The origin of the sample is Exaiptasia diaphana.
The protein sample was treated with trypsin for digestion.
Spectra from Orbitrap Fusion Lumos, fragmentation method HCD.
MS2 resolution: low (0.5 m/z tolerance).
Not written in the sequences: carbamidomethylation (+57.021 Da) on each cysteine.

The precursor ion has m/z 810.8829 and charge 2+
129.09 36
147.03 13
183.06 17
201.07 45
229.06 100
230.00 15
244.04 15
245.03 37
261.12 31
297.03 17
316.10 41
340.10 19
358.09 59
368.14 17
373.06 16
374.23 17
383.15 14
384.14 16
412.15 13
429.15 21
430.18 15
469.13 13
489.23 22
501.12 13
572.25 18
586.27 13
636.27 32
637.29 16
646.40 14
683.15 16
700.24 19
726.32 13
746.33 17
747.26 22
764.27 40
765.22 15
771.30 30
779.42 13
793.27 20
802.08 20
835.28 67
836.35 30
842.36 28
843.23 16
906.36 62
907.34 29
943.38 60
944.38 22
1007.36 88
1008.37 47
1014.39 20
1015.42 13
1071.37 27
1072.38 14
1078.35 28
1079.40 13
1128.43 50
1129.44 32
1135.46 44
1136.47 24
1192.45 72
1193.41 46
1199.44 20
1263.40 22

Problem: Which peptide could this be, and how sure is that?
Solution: LDEAGGATAAQM(+15.99)DLNK, probability 0.99

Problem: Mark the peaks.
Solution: y_1-H2O 129.09 | y_1 147.03 | a_2 201.07 | b_2 229.06 | y_2-NH3 244.04 | y_2 261.12 | b_3-H2O 340.10 | b_3 358.09 | y_3 374.23 | b_4 429.15 | y_4 489.23 | a_7 586.27 | y_5 636.27 | y_5 iso1 637.29 | y_6-NH3 747.26 | y_6 764.27 | y_6 iso1 765.22 | parent-H2O(2+) 802.08 | y_7 835.28 | y_7 iso1 836.35 | y_8 906.36 | y_8 iso1 907.34 | y_9 1007.36 | y_9 iso1 1008.37 | y_10 1078.35 | y_10 iso1 1079.40 | y_11 1135.46 | y_11 iso1 1136.47 | y_12 1192.45 | y_12 iso1 1193.41 | y_13 1263.40

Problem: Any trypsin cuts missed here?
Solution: No site was missed.

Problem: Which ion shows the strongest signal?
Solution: Ion b_2 is the peak at m/z 229.06: the first 2 residues (LD), charge 1+.